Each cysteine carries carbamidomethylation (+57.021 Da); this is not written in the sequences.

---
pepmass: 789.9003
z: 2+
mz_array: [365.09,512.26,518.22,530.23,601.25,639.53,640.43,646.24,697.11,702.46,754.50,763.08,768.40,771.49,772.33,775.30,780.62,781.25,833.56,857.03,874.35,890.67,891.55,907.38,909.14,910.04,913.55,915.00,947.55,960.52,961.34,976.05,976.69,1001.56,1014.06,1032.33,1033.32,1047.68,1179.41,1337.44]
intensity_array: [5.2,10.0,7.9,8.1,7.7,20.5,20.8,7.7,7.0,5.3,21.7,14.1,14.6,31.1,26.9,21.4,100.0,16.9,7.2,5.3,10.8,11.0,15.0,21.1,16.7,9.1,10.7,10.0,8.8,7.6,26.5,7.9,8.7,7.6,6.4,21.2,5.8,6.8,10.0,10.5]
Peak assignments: y3 (518.22) | b5-NH3 (530.23) | b6-NH3 (601.25) | y4 (646.24) | y5 (775.30) | precursor-H2O++ (780.62) | y6 (874.35) | y7 (961.34) | y8 (1032.33) | y8 13C (1033.32) | y9 (1179.41) | y11 (1337.44)
Candidate: QIGTFASVEQFWR[+10.0083]
Probability correct: 99%
Formula: C67[13C]6H105N15[15N]4O20
Intensity explained: 40%
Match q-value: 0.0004
Protein's organism: Homo sapiens
Observed mass: 1577.786 Da
Order not shown by the fragments: Q1-I2, G3-T4, F11-R13

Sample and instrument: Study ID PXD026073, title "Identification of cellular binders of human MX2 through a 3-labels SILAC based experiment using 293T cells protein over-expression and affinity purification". Organism(s): Homo sapiens. Sample conditions: strain: 293T; material: cell lysate; extract: streptavidin affinity purification. The protease used was trypsin. Source instrument: LTQ Orbitrap Velos. Fragment m/z values are accurate only to about 0.5.